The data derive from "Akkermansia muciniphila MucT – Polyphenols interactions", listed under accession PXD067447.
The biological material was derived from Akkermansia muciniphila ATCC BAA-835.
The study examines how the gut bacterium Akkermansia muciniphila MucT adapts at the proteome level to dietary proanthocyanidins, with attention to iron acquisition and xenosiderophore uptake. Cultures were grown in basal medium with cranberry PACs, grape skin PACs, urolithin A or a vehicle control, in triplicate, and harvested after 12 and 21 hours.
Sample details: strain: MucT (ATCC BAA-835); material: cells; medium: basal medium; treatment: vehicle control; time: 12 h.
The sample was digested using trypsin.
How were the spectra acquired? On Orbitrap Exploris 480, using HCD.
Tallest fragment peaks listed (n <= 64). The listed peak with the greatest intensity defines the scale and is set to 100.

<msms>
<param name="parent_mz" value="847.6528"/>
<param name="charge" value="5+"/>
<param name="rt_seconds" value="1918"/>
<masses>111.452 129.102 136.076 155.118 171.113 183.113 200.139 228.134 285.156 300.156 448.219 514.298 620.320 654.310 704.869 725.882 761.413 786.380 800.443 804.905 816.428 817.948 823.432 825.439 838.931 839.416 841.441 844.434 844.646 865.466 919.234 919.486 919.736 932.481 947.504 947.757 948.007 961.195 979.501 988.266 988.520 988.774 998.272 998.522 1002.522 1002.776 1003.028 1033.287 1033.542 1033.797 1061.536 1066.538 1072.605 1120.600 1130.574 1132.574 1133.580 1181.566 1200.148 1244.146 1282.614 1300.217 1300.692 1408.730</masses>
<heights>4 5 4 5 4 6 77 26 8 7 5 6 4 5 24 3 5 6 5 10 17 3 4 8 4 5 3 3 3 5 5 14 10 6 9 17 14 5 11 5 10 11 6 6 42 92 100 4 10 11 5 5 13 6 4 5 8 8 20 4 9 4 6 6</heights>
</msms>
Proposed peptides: {"NIGYLTDVHPKDAPGEKPSAPIADLILPHLGANTREANTK": "90%"}
Modified residues: none | Precursor error: +2.2 ppm | Cleavages seen: 11 of 39 | From protein: D-3-phosphoglycerate dehydrogenase (Amuc_0705, B2UQ07) | Position in protein: 248-287 | Stretches of unproven order: N1-I2, L5-D12, A13-K17, P18-A20, P21-D24, P28-L30, G31-K40
Fragment ions:
- 200.139: a2
- 228.134: b2
- 704.869: y13^2+
- 1200.148: y23^2+
- 1072.605: y20^2+
- 285.156: b3
- 300.156: int IAD
- 1408.730: y13
- 1061.536: y10
- 800.443: y23^3+
- 761.413: y14^2+
- 129.102: y1-H2O
- 448.219: b4
- 961.195: y28^3+
- 136.076: immonium Y
- 1244.146: b24^2+
- 817.948: y15^2+